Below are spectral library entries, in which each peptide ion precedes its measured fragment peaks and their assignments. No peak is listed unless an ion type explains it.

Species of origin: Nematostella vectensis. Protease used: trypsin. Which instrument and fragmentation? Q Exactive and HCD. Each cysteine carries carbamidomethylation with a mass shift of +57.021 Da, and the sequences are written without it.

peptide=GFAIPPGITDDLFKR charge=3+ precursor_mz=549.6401
m/z=120.08, I=38 [imm. F]
m/z=155.08, I=9 [int PG]
m/z=175.12, I=15 [y1+]
m/z=177.10, I=44 [a2+]
m/z=205.10, I=57 [b2+]
m/z=268.17, I=4 [int PGI]
m/z=276.14, I=55 [b3+]
m/z=365.22, I=4 [int IPPG]
m/z=563.37, I=8 [y4+]
m/z=581.32, I=33 [y10++]
m/z=629.85, I=100 [y11++]
m/z=678.39, I=5 [y5+]
m/z=793.42, I=4 [y6+]
m/z=894.47, I=11 [y7+]
m/z=1064.58, I=9 [y9+]
m/z=1161.63, I=13 [y10+]
Probability: 0.99

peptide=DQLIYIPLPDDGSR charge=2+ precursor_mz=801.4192
m/z=136.08, I=4 [imm. Y]
m/z=175.12, I=3 [y1+]
m/z=199.18, I=5 [int LI-CO]
m/z=227.07, I=5 [b2-NH3+]
m/z=227.18, I=6 [int LI]
m/z=242.15, I=3 [int QL]
m/z=244.09, I=67 [b2+]
m/z=277.16, I=3 [int IY]
m/z=319.17, I=19 [y3+]
m/z=357.18, I=66 [b3+]
m/z=390.24, I=5 [int LIY]
m/z=434.20, I=7 [y4+]
m/z=442.27, I=4 [a4+]
m/z=470.26, I=22 [b4+]
m/z=605.33, I=4 [a5+]
m/z=616.30, I=3 [b5-NH3+]
m/z=633.33, I=13 [b5+]
m/z=646.28, I=8 [y6+]
m/z=856.42, I=100 [y8+]
m/z=969.50, I=20 [y9+]
m/z=1132.57, I=49 [y10+]
m/z=1245.65, I=12 [y11+]
Probability: 0.99

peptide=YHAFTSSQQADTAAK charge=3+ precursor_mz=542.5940
m/z=120.08, I=9 [imm. F]
m/z=129.10, I=100 [y1-H2O+]
m/z=130.09, I=28 [y1-NH3+]
m/z=136.08, I=22 [imm. Y]
m/z=147.11, I=33 [y1+]
m/z=216.10, I=9 [int SQ]
m/z=218.15, I=17 [y2+]
m/z=244.13, I=12 [y5-H2O++]
m/z=301.13, I=30 [b2+]
m/z=372.17, I=25 [b3+]
m/z=390.24, I=16 [y4+]
m/z=505.27, I=21 [y5+]
m/z=519.24, I=10 [b4+]
m/z=576.30, I=37 [y6+]
m/z=602.28, I=10 [b5-H2O+]
m/z=687.34, I=17 [y7-NH3+]
m/z=689.31, I=12 [b6-H2O+]
m/z=704.36, I=24 [y7+]
m/z=707.32, I=9 [b6+]
Probability: 0.99